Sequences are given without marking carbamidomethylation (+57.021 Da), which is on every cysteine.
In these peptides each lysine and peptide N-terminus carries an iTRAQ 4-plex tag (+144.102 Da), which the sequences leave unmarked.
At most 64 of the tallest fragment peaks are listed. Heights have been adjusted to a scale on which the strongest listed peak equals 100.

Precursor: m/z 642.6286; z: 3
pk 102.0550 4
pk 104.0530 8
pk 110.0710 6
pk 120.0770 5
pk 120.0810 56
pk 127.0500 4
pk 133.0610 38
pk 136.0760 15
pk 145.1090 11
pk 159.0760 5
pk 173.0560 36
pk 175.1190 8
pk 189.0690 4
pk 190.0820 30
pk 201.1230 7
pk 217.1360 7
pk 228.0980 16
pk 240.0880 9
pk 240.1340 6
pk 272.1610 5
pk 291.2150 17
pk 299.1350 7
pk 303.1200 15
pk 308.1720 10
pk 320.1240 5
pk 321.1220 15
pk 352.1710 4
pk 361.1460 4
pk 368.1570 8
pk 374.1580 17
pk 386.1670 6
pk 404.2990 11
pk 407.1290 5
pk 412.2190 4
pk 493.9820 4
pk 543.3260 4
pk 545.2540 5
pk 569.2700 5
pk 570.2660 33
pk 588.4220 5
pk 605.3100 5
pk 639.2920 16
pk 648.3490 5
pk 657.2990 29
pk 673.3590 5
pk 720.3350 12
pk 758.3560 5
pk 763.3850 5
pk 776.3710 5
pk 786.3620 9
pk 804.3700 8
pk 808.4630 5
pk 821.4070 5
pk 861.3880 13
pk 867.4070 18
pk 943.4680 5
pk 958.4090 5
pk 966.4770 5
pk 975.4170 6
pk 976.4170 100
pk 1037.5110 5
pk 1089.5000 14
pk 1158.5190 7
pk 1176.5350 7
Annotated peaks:
133.06: y1 +N
190.08: y2 +G
321.12: y3 +M
308.17: b1 +Y
570.27: b3 +FD
657.30: b4 +S
804.37: b5 +F
861.39: b6 +G
976.42: b7 +D
1089.50: b8 +L
1176.54: b9 +S
173.06: y2-NH3
639.29: b4-H2O
786.36: b5-H2O
958.41: b7-H2O
1158.52: b9-H2O
776.37: a5
159.08: internal SA
189.07: internal MG
201.12: internal LS
272.16: internal SAI
320.12: internal FGD
104.05: immonium M
120.08: immonium F
136.08: immonium Y
145.11: cleaved tag
Match: YFDSFGDLSSASAIMGN (99%)
PTMs: only the fixed ones; Monoisotopic mass: 1924.8635 Da; Precursor mass error: +0.3 ppm; Intensity explained: 64%; Bonds covered: 11 of 16; Measured neutral mass: 1924.864 Da; Peptide ends: one end was not made by the enzyme; Order not shown by the fragments: F2-D3, S10-I14

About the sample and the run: Derived from Mus musculus. Recorded for this sample: material: sperm; itraq mix: Cmtm4 knockout and wild type. Proteolysis: trypsin. Analysis was carried out on Q Exactive.